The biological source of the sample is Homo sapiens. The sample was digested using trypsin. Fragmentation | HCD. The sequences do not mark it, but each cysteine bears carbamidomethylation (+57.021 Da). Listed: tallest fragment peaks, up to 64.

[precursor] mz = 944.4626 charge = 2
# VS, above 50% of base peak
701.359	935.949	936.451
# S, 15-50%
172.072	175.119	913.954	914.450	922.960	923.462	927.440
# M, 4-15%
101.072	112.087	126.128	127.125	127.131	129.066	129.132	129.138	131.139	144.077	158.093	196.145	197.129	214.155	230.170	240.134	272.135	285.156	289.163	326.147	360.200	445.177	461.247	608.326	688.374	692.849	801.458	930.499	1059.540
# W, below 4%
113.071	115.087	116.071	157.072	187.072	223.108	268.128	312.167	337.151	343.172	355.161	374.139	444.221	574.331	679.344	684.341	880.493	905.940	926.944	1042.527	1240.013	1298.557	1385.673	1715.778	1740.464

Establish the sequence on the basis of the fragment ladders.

For the precursor at m/z 944.4626 in charge state 2+, the neutral mass is 1886.911 Da.

y-ion series, C-terminus onward, starting at 19.018 (water plus a proton):
y1 175.119: +156.101 = R
y2 289.163: +114.044 = N
y3 360.200: +71.037 = A
y4 461.247: +101.047 = T
y5 574.331: +113.084 = L/I
y6 688.374: +114.043 = N
y7 801.458: +113.084 = L/I
y8 930.499: +129.041 = E
y9 1059.540: +129.041 = E
From: last y ion; to: whole peptide (MH+); difference: 828.38 = an unresolved gap

Reading the b ions from the N-terminus, with a proton (1.007) as the start:
b 172.072: +171.065 = a gap that could be G + N
b 285.156: +113.084 = L/I

Given the precursor mass, the b ion at 285.156 and the y ion at 1059.540 break bonds that are 544.23 apart: an unresolved gap

The steps fix [171.065]L[544.23]EELNLTANR, where a mass stands for residues that they leave open. Leu and Ile weigh the same, so both are written L.

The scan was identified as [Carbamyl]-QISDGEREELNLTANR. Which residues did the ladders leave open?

[Carbamyl]-Q accounts for the 171.065 gap (calc. 171.064).
SDGER accounts for the 544.23 gap (calc. 544.224).
Its calculated mass is 1886.908 Da, and the precursor gives 1886.911.

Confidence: 99%
Assignments:
101.07  immonium Q
112.09  immonium R-NH3
144.08  a1
158.09  y1-NH3
172.07  b1
175.12  y1
187.07  internal-GE
268.13  b2-NH3
272.14  y2-NH3
285.16  b2
289.16  y2
343.17  y3-NH3
355.16  b3-NH3
360.20  y3
444.22  y4-NH3
461.25  y4
574.33  y5
608.33  y10++
688.37  y6
692.85  y12-NH3++
701.36  y12++
801.46  y7
930.50  y8
935.95  precursor-NH3++
936.45  precursor-NH3++ M+1
1059.54  y9